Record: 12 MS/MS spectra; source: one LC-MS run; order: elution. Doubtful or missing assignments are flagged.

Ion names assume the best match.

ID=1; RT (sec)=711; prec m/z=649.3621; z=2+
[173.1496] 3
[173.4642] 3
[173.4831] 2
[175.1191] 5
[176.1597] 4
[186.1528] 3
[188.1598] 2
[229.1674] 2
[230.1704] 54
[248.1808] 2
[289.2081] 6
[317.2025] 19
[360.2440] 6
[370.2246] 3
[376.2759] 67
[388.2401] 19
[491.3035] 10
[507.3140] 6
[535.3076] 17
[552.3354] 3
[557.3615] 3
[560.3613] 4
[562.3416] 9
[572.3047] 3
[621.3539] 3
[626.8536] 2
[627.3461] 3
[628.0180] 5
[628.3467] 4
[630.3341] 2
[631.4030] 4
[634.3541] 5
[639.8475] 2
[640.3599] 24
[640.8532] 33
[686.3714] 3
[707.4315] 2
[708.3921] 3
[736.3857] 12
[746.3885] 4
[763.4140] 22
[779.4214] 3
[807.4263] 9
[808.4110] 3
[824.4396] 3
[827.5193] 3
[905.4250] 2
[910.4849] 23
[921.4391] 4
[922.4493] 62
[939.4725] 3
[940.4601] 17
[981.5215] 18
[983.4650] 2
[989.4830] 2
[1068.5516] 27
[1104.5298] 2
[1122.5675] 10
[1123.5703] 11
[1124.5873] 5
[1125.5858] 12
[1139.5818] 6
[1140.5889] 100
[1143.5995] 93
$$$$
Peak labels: 230.17 cleaved tag, 289.21 a_1, 317.20 b_1, 360.24 a_2, 376.28 y_1, 388.24 b_2, 491.30 y_2, 507.31 a_3, 535.31 b_3, 562.34 y_3, 640.36 p-H2O++, 640.85 p-NH3++, 708.39 a_5, 736.39 b_5, 746.39 y_5-NH3, 763.41 y_5, 779.42 a_6, 807.43 b_6, 905.43 b_7-NH3, 910.48 y_6, 922.45 b_7, 981.52 y_7
Call: (+229.16)-SAFNSADK(+229.16)
Conf.: 80%
Also possible: none found

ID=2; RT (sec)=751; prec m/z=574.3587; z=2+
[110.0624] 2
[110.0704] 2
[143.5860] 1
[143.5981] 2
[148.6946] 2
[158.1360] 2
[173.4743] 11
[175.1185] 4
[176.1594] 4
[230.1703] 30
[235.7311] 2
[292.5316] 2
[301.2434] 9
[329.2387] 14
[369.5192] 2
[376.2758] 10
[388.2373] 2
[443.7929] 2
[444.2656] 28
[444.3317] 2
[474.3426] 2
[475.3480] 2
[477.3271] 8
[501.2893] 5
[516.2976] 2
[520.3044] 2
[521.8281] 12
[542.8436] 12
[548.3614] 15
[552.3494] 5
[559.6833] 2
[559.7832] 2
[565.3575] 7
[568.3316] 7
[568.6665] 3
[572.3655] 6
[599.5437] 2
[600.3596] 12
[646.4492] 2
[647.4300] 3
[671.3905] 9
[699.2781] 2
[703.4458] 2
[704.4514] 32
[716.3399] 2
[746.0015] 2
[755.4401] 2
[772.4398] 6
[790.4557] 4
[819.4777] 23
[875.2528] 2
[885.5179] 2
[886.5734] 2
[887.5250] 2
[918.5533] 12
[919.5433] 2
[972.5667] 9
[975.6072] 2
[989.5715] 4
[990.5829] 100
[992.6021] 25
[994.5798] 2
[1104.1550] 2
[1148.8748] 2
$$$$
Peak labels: 230.17 cleaved tag, 301.24 a_1, 329.24 b_1, 376.28 y_1, 444.27 b_2, 477.33 y_2, 501.29 b_3, 548.36 y_3, 565.36 p-H2O++, 600.36 b_4, 647.43 y_4, 671.39 b_5, 704.45 y_5, 772.44 b_6, 819.48 y_6
Call: (+229.16)-VDGVATK(+229.16)
Conf.: 90%
Also possible: none found

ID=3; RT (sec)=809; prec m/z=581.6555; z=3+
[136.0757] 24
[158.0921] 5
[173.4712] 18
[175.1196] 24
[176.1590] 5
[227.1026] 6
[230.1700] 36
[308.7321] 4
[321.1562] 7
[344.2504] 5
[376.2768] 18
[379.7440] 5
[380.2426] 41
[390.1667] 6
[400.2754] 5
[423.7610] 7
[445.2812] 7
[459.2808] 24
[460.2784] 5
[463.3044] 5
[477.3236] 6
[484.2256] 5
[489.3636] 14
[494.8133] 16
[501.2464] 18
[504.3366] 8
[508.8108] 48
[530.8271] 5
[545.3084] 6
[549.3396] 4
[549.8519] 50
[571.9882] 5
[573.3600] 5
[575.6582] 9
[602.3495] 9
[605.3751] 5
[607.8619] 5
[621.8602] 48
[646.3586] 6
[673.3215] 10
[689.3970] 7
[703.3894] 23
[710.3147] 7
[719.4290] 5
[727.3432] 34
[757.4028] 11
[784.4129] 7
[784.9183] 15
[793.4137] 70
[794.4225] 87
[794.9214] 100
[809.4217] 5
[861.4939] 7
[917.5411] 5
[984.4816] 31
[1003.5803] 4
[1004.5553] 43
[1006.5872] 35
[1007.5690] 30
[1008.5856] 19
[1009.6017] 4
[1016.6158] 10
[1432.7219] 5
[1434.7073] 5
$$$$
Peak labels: 136.08 immonium Y, 158.09 y_1-NH3, 175.12 y_1, 230.17 cleaved tag, 321.16 y_2-NH3, 380.24 b_3++, 390.17 internal-PEY, 423.76 b_4++, 459.28 b_5++, 484.23 y_3-NH3, 501.25 y_3, 508.81 b_6++, 575.66 p-H2O+++, 621.86 b_8++, 703.39 b_9++, 710.31 y_5-NH3, 727.34 y_5, 784.92 b_10++, 917.54 b_5, 984.48 y_8, 1016.62 b_6
Call: (+229.16)-GK(+229.16)DSAVPEYYR
Conf.: 90%
Also possible: none found

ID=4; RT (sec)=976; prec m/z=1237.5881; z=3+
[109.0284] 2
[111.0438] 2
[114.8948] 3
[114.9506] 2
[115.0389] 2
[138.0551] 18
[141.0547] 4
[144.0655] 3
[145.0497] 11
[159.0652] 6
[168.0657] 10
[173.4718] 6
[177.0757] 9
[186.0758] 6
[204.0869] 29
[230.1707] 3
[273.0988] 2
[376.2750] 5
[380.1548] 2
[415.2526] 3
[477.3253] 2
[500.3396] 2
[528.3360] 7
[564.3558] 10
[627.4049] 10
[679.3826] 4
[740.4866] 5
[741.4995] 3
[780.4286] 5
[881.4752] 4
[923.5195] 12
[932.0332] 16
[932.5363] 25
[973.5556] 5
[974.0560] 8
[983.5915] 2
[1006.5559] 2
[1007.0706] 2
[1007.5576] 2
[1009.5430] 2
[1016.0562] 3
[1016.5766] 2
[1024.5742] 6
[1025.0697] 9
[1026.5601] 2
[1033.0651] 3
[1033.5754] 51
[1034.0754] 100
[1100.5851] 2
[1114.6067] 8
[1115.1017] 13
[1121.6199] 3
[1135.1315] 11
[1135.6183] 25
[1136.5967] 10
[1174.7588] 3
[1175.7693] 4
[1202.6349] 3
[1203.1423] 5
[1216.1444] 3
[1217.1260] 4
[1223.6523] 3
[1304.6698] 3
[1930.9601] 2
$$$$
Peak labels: no assignments
Call: no confident match

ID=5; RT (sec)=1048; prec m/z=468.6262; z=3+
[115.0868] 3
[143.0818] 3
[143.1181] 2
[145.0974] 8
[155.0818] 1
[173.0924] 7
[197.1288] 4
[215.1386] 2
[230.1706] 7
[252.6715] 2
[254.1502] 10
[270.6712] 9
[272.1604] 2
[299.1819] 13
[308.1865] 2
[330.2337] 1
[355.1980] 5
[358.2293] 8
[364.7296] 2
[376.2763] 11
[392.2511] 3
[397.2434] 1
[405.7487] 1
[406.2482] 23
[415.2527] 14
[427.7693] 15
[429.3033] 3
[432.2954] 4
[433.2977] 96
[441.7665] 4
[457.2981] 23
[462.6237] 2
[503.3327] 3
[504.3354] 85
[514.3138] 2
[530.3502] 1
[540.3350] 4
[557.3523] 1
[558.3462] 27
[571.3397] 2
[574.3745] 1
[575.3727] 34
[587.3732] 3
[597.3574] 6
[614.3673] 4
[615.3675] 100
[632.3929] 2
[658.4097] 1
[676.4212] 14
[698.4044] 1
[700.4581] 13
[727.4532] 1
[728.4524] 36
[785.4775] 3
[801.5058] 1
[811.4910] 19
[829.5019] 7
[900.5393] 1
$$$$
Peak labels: 115.09 internal-AA-CO, 143.08 internal-AA, 145.10 internal-TA-CO, 155.08 internal-TA-H2O, 173.09 internal-TA, 197.13 internal-LT-H2O, 215.14 internal-LT, 230.17 cleaved tag, 252.67 y_3++, 254.15 internal-AVT-H2O, 272.16 internal-AVT, 330.23 a_2, 358.23 b_2, 376.28 y_1, 415.25 y_7-NH3++, 429.30 a_3, 433.30 y_2, 457.30 b_3, 462.62 p-H2O+++, 504.34 y_3, 530.35 a_4, 540.34 b_4-H2O, 558.35 b_4, 575.37 y_4, 587.37 a_5, 597.36 b_5-H2O, 615.37 b_5, 658.41 y_5-H2O, 676.42 y_5, 700.46 a_6, 728.45 b_6, 801.51 a_7, 811.49 b_7-H2O, 829.50 b_7, 900.54 b_8
Call: (+229.16)-GAVTGLTAAGK(+229.16)
Conf.: 99%
Also possible: none found

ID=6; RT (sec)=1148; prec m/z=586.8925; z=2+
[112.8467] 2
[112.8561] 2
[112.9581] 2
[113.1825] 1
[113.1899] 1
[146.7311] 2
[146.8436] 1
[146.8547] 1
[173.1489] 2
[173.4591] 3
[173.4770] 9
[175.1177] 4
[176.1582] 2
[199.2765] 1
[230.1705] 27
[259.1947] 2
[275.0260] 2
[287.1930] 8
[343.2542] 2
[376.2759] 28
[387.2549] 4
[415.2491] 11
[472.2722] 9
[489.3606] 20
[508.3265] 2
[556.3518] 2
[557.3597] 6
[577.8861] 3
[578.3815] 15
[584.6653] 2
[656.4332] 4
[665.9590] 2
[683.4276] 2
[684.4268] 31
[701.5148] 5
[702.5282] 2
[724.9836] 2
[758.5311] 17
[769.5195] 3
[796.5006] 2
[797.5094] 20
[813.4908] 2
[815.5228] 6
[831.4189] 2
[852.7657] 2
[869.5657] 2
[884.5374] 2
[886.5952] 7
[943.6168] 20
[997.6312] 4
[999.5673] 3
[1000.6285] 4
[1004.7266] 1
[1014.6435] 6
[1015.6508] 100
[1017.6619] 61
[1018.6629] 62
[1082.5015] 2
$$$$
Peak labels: 230.17 cleaved tag, 259.19 a_1, 287.19 b_1, 376.28 y_1, 387.25 a_2, 415.25 b_2, 472.27 b_3, 489.36 y_2, 577.89 p-H2O++, 578.38 p-NH3++, 656.43 a_5, 684.43 b_5, 701.51 y_4, 758.53 y_5, 769.52 a_6, 797.51 b_6, 869.57 y_6-NH3, 886.60 y_6
Call: (+229.16)-GQGLVIK(+229.16)
Conf.: 55%
Also possible: none found

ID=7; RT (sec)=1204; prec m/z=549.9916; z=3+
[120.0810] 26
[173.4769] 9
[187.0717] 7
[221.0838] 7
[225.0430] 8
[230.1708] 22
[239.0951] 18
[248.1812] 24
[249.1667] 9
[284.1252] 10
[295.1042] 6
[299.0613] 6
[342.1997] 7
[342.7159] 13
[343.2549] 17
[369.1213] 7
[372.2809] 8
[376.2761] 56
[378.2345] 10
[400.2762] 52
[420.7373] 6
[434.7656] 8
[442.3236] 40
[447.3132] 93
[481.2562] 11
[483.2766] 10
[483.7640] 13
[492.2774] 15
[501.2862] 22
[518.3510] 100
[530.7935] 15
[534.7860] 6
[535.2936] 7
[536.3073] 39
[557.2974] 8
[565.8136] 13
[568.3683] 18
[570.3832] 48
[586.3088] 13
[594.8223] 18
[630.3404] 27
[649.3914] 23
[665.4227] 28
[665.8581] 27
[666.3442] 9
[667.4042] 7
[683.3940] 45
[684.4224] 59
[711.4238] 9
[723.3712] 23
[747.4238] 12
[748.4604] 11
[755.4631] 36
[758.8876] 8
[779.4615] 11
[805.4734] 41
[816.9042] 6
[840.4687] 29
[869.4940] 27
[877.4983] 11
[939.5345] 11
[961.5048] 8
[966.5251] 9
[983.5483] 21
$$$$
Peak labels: 120.08 immonium F, 230.17 cleaved tag, 343.25 b_1, 376.28 y_1, 442.32 b_2, 447.31 y_2, 518.35 y_3, 570.38 b_3, 665.42 y_4, 667.40 b_4-NH3, 684.42 b_4, 755.46 b_5, 779.46 y_5, 966.53 b_7-NH3, 983.55 b_7
Call: (+229.16)-IVQNANNFAAK(+229.16)
Conf.: 99%
Also possible: none found

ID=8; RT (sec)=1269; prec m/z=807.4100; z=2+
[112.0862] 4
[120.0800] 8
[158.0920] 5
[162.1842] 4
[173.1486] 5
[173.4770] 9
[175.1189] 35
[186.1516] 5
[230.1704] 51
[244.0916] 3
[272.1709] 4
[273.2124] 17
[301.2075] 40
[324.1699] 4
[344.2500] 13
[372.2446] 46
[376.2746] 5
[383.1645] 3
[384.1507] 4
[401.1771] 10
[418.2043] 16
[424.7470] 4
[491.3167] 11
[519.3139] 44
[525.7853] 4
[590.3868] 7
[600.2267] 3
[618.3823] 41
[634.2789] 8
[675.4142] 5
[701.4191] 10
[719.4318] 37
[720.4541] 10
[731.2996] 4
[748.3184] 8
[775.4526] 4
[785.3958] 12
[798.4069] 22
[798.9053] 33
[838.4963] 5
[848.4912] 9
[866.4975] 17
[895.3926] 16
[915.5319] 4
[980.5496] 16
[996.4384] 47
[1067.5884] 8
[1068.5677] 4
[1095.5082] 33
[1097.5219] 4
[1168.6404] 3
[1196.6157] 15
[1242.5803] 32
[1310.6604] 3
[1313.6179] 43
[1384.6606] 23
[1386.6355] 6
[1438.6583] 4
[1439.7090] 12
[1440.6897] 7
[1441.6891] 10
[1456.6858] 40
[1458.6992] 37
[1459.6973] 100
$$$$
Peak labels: 112.09 immonium R-NH3, 120.08 immonium F, 158.09 y_1-NH3, 175.12 y_1, 230.17 cleaved tag, 244.09 internal-EN, 273.21 a_1, 301.21 b_1, 344.25 a_2, 372.24 b_2, 401.18 y_3-NH3, 418.20 y_3, 491.32 a_3, 519.31 b_3, 590.39 a_4, 618.38 b_4, 634.28 y_5, 701.42 b_5-H2O, 719.43 b_5, 731.30 y_6-NH3, 748.32 y_6, 798.41 p-H2O++, 798.91 p-NH3++, 848.49 b_6-H2O, 866.50 b_6, 895.39 y_7, 980.55 b_7, 996.44 y_8, 1095.51 y_9, 1196.62 b_9, 1242.58 y_10, 1310.66 b_10, 1313.62 y_11, 1439.71 b_11
Call: (+229.16)-AAFVTFNSENER
Conf.: 99%
Also possible: none found

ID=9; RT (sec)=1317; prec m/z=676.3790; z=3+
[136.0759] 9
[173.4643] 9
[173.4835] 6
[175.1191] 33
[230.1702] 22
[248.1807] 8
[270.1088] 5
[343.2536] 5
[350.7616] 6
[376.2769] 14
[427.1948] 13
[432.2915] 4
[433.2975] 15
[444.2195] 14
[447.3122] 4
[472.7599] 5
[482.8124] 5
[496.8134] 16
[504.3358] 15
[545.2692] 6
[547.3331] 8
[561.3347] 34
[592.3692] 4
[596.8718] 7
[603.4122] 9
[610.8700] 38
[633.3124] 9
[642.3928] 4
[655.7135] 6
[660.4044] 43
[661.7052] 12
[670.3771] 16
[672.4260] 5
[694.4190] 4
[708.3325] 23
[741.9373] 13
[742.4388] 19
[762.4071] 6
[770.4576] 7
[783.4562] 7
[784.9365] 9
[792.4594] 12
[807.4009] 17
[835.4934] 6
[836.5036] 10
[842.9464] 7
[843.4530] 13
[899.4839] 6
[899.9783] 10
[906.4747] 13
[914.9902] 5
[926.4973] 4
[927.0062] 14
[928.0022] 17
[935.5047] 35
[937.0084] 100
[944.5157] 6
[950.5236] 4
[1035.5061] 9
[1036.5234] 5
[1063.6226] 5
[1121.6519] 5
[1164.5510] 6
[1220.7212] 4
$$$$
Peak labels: 136.08 immonium Y, 175.12 y_1, 230.17 cleaved tag, 270.11 internal-PGD, 343.25 b_1, 350.76 b_2++, 427.19 y_4-NH3, 432.29 b_3++, 444.22 y_4, 496.81 b_4++, 545.27 y_5, 561.33 b_5++, 610.87 b_6++, 660.40 b_7++, 670.38 p-H2O+++, 708.33 y_6, 741.94 b_8++, 742.44 b_8++ isotope, 783.46 b_9-H2O++, 792.46 b_9++, 807.40 y_7, 842.95 y_12++, 843.45 y_12++ isotope, 906.47 y_8, 927.01 b_12++, 1035.51 y_9, 1121.65 b_5, 1164.55 y_10, 1220.72 b_6
Call: (+229.16)-LK(+229.16)YEEVVYTPGDR
Conf.: 99%
Also possible: none found

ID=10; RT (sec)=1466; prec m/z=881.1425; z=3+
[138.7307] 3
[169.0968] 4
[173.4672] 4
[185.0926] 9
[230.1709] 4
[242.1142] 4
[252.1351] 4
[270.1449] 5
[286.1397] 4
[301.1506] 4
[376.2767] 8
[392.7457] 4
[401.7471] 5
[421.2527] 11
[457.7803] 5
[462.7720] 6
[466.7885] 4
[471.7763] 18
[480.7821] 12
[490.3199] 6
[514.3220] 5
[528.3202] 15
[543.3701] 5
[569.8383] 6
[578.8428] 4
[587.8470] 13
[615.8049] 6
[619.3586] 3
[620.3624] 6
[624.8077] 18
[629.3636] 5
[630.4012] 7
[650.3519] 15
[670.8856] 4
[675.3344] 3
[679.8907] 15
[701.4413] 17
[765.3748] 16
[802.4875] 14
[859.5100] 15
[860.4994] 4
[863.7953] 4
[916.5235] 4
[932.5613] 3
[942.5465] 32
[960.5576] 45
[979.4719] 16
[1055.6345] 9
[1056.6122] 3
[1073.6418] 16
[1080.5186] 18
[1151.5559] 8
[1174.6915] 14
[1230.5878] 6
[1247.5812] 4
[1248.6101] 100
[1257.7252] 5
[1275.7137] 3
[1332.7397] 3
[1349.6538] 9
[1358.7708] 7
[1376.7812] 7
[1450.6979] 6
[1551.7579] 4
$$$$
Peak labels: no assignments
Call: unassigned

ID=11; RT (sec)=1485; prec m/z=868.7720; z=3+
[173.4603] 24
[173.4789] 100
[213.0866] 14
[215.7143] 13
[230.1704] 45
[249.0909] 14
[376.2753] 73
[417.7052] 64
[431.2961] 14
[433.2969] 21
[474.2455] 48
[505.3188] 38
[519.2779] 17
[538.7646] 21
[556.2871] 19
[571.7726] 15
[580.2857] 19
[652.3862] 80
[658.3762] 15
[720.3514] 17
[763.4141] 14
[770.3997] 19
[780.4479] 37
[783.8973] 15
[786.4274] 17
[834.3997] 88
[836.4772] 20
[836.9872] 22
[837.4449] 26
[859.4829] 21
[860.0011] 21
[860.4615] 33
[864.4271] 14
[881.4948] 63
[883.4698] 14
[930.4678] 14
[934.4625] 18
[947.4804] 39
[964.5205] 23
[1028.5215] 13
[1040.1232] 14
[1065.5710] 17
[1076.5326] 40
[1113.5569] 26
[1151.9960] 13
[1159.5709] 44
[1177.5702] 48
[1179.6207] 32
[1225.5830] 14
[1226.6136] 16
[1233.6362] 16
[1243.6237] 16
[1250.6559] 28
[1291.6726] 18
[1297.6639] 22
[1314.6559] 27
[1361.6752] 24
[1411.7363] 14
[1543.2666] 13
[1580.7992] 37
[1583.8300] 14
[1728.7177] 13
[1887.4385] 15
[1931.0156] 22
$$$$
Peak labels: 230.17 cleaved tag, 249.09 internal-TM(+15.99), 376.28 y_1, 505.32 y_2, 519.28 b_3, 556.29 y_7-H2O++, 652.39 y_3, 720.35 b_5, 763.41 y_4-NH3, 770.40 b_6-CH4SO, 780.45 y_4, 834.40 b_6, 881.49 y_5, 930.47 b_7-NH3, 934.46 y_14-NH3++, 947.48 b_7, 1028.52 y_6, 1065.57 y_7-CH4SO, 1076.53 b_8, 1159.57 b_9-H2O, 1177.57 b_9, 1179.62 y_8-CH4SO, 1226.61 y_8-NH3, 1243.62 y_8, 1250.66 y_9-CH4SO, 1314.66 y_9, 1361.68 b_11, 1411.74 b_12-CH4SO
Call: (+229.16)-AM(+15.99)ASNNLETIANTM(+15.99)TQFEK(+229.16)
Conf.: 99%
Also possible: none found

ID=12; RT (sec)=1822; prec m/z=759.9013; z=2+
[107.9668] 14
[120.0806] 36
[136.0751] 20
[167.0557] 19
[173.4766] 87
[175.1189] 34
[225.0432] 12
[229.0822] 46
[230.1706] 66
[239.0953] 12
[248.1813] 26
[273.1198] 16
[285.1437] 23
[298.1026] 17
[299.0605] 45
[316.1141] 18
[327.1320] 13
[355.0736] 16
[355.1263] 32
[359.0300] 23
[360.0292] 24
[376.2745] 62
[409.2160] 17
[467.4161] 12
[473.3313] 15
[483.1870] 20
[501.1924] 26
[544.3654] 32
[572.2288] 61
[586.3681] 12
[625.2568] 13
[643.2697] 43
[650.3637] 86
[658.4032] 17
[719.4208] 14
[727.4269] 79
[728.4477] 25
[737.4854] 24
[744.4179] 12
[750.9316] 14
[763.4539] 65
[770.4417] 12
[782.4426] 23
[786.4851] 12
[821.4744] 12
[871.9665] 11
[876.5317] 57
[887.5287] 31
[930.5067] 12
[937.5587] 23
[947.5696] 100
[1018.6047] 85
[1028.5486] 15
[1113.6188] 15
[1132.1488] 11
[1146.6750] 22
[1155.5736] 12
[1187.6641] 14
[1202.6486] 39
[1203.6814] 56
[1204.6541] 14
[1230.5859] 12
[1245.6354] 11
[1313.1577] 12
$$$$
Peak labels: no assignments
Call: not identified

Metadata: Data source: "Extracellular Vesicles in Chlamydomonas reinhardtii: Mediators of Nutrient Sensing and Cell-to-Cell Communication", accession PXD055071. The sample was obtained from Chlamydomonas reinhardtii. Cells grown in TAP or nitrogen-free TAP under continuous light at 25 °C; extracellular vesicles isolated from culture medium and proteins analysed by LC-MS/MS on an Orbitrap Fusion. Conditions of this sample: material: extracellular vesicles from culture medium. Cleavage enzyme: trypsin. Setup: Orbitrap Fusion, HCD.